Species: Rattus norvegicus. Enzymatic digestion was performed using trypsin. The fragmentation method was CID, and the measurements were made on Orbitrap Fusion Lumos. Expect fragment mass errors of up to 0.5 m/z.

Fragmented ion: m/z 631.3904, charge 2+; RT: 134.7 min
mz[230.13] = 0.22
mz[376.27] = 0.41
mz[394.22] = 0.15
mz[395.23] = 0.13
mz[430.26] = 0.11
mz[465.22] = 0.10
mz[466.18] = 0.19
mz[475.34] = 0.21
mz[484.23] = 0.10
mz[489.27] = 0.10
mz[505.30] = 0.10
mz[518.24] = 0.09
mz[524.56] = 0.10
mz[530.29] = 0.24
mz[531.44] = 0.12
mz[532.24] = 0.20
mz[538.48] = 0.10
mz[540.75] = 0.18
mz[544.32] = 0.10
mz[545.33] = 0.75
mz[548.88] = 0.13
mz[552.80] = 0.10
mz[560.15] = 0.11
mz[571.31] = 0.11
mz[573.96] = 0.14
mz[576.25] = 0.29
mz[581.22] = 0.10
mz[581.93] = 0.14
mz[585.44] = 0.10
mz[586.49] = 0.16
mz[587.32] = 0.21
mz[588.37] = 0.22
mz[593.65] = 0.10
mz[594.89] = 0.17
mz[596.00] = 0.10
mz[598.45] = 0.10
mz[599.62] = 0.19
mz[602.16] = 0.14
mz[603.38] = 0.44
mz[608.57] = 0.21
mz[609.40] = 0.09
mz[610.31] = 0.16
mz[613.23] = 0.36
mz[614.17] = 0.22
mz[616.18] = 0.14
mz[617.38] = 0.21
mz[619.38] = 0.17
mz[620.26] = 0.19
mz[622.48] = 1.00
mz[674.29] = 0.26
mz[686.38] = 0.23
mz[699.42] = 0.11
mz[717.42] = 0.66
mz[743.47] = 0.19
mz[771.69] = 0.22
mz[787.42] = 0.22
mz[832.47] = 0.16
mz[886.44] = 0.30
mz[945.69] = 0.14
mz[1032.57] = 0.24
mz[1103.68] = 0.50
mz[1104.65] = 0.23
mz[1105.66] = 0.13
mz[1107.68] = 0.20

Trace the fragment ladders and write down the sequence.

The precursor at m/z 631.3904, charge 2+, has a neutral mass of 1260.766 Da.

y ladder as read from the C-terminus, with water plus a proton (19.018) as the base:
y1 376.27: +357.25 = K(+229.16)
y2 489.27: +113.00 = L/I
y3 588.37: +99.10 = V
y4 717.42: +129.05 = E
y5 832.47: +115.05 = D
From the last y ion up to MH+: 429.30 = tentatively A + E, or L/I + S, or T + V, after taking off the terminal +229.16, order unknown

b series (read from the N-terminus; start 1.007, a proton):
b2 430.26: +429.25 = tentatively A + E, or L/I + S, or T + V, after taking off the terminal +229.16, order unknown
b3 545.33: +115.07 = D
b4 674.29: +128.96 = E
b6 886.44: +212.15 = tentatively D + P, or L/I + V, order unknown
From the end of the b ladder to the whole peptide (MH+, less water): 357.32 = K(+229.16)

Putting the steps together: <429.25>DEVLK[TMT6plex]. This is not a full sequence. Any L could be I.

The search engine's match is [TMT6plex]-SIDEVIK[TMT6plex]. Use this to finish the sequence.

Gap 429.25 -> [TMT6plex]-SI (429.279)
Peptide mass: 1260.769 Da (calculated).

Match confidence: 0.95
Marked peaks: 376.27 y(1), 430.26 b(2), 489.27 y(2), 545.33 b(3), 571.31 y(3)-NH3, 588.37 y(3), 622.48 parent-H2O^2, 674.29 b(4), 699.42 y(4)-H2O, 717.42 y(4), 832.47 y(5), 886.44 b(6)